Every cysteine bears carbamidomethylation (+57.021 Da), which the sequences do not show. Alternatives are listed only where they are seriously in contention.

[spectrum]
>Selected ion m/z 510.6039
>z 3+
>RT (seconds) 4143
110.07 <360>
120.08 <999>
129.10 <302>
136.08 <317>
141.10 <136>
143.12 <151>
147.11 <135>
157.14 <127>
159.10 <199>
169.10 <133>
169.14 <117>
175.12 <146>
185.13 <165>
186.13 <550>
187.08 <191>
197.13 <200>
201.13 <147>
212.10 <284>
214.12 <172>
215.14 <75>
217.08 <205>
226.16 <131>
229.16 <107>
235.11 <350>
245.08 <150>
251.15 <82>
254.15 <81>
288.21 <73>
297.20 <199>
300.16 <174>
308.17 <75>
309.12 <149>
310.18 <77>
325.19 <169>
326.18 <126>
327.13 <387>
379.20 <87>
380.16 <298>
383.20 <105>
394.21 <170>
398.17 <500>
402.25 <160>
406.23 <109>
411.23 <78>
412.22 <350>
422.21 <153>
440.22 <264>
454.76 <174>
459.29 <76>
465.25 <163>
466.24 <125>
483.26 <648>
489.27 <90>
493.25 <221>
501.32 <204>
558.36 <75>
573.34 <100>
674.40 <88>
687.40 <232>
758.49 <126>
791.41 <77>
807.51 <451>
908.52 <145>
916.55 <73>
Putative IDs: {"DELYTPHSWLLR": 0.80}
Ion assignments: 110.07 (immonium H); 136.08 (immonium Y); 217.08 (a2); 159.10 (immonium W); 454.76 (y7^2); 245.08 (b2); 175.12 (y1); 908.52 (y7); 406.23 (y6^2); 674.40 (y5); 288.21 (y2)

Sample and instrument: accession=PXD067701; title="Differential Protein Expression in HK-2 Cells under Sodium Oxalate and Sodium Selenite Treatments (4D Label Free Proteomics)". The sample material stems from Homo sapiens. Recorded for this sample: strain: HK-2; material: cells. For digestion, trypsin was used. These are HCD spectra acquired on Q Exactive.